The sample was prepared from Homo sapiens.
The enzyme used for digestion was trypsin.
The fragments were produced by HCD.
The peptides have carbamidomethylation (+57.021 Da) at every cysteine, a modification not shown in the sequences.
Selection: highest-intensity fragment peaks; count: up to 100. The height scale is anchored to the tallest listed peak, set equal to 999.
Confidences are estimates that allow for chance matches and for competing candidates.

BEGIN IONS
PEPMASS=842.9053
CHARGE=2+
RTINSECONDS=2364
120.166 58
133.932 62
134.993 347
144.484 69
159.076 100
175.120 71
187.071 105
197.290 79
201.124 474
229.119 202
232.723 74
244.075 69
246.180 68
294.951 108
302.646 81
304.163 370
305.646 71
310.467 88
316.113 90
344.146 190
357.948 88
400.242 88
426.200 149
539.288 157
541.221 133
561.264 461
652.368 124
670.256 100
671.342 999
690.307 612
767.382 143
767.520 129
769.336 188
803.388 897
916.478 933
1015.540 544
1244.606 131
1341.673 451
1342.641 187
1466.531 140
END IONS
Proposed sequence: DLDPN[Deamidated]NVIIEQEER [55%] or DLDPNN[Deamidated]VIIEQEER [45%]
From protein: Zinc finger CCHC domain-containing protein 17 (ZCCHC17, Q9NP64)
Organism: Homo sapiens
Peak assignments, taking the likeliest candidate: 175.120 (y1) | 201.124 (a2) | 229.119 (b2) | 304.163 (y2) | 344.146 (b3) | 426.200 (PN[Deamidated]NV internal) | 561.264 (y4) | 652.368 (PN[Deamidated]NVII internal) | 671.342 (y11²⁺) | 690.307 (y5) | 769.336 (b7) | 803.388 (y6) | 916.478 (y7) | 1015.540 (y8) | 1244.606 (y10) | 1341.673 (y11)